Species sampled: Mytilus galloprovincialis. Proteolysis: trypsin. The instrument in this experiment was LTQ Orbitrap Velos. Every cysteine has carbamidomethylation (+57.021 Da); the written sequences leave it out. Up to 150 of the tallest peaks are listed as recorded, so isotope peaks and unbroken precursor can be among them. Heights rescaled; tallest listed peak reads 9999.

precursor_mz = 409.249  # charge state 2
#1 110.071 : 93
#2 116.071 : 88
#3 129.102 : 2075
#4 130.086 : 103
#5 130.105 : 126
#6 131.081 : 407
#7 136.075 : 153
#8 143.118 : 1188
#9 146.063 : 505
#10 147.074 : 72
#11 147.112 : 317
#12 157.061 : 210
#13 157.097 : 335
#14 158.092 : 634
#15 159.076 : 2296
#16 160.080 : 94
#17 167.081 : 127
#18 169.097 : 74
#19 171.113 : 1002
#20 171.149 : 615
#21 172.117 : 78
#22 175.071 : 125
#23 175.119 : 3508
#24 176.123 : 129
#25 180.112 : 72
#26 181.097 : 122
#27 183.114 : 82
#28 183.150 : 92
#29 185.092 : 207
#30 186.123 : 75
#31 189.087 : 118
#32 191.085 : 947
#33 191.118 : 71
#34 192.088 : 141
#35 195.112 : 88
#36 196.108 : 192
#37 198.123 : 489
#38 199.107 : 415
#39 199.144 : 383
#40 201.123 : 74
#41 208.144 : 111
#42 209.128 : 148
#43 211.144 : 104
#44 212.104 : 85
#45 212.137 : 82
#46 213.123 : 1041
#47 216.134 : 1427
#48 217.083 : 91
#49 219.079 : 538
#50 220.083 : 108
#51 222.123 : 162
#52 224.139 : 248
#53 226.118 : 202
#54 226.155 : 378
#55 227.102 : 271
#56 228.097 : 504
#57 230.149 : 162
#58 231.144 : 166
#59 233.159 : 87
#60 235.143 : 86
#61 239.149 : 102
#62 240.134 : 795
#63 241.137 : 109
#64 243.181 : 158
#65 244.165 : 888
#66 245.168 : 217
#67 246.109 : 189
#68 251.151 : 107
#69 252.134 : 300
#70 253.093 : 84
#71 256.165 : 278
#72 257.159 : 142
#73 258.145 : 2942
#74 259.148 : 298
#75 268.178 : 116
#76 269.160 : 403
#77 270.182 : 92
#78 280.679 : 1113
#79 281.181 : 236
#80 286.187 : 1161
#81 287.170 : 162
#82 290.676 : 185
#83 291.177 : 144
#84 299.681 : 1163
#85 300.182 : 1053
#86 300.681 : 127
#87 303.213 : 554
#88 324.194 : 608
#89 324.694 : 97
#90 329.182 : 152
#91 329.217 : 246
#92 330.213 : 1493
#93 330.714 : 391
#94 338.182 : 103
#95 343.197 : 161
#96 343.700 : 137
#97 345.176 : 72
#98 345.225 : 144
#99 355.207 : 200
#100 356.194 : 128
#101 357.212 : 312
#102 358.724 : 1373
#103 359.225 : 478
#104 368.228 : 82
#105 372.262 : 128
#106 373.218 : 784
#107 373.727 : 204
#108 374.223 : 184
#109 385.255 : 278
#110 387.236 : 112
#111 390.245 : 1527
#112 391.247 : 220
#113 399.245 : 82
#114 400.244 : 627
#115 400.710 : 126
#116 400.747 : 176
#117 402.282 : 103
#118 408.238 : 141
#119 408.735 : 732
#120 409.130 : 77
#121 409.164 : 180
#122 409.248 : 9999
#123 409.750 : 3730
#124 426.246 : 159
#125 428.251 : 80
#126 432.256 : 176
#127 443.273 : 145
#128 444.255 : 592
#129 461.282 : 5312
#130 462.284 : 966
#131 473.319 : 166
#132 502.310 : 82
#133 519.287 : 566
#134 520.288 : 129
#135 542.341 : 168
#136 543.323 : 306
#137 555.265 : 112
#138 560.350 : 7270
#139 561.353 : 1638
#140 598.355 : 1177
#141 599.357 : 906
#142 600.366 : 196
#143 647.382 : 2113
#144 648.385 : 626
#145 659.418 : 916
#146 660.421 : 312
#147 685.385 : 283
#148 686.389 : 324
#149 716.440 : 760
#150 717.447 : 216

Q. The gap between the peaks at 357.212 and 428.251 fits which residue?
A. Observed 71.039, residue mass 71.037, matched to alanine (A).

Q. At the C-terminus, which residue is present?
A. Arginine [R].

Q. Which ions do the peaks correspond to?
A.
m/z 129.102: internal GV-28
m/z 130.105: internal GV-28 M+1
m/z 131.081: a2
m/z 143.118: internal VA-28
m/z 157.097: internal GV
m/z 158.092: y1-17
m/z 159.076: b2
m/z 160.080: b2 M+1
m/z 171.113: internal VA
m/z 171.149: internal VV-28
m/z 172.117: internal VA M+1
m/z 175.119: y1
m/z 176.123: y1 M+1
m/z 198.123: internal SK-18
m/z 199.144: internal VV
m/z 216.134: internal SK
m/z 230.149: a3
m/z 231.144: y4^2
m/z 240.134: b3-18
m/z 241.137: b3-18 M+1
m/z 256.165: internal GVV
m/z 258.145: b3
m/z 259.148: b3 M+1
m/z 269.160: internal ASK-18
m/z 270.182: internal VVA
m/z 280.679: y5^2
m/z 281.181: y5^2 M+1
m/z 286.187: y2-17
m/z 287.170: internal ASK
m/z 303.213: y2
m/z 329.217: a4
m/z 330.213: y6^2
m/z 330.714: y6^2 M+1
m/z 357.212: b4
m/z 358.724: y7^2
m/z 359.225: y7^2 M+1
m/z 373.218: y3-17
m/z 374.223: y3-17 M+1
m/z 390.245: y3
m/z 391.247: y3 M+1
m/z 400.244: prec-18^2
m/z 400.747: prec-18^2 M+1
m/z 409.248: prec^2
m/z 409.750: prec^2 M+1
m/z 428.251: b5
m/z 443.273: y4-18
m/z 444.255: y4-17
m/z 461.282: y4
m/z 462.284: y4 M+1
m/z 542.341: y5-18
m/z 543.323: y5-17
m/z 560.350: y5
m/z 561.353: y5 M+1
m/z 659.418: y6
m/z 660.421: y6 M+1
m/z 716.440: y7
m/z 717.447: y7 M+1

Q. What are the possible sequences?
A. TGVVASKR
Certainty: 0.99
Lower-ranked matches: -

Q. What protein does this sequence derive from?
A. Calponin-homology (CH) domain-containing protein (MGAL_10B092334B, A0A8B6CEG0), residues 244 to 251 (shared; other genes: 1).

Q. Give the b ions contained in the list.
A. b2, b3, b4 and b5.

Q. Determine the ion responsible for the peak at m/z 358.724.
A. The peak at m/z 358.724 belongs to y7^2, i.e. the last 7 residues (GVVASKR), charge 2+.

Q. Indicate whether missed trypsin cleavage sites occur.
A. Missed after K7; count 1.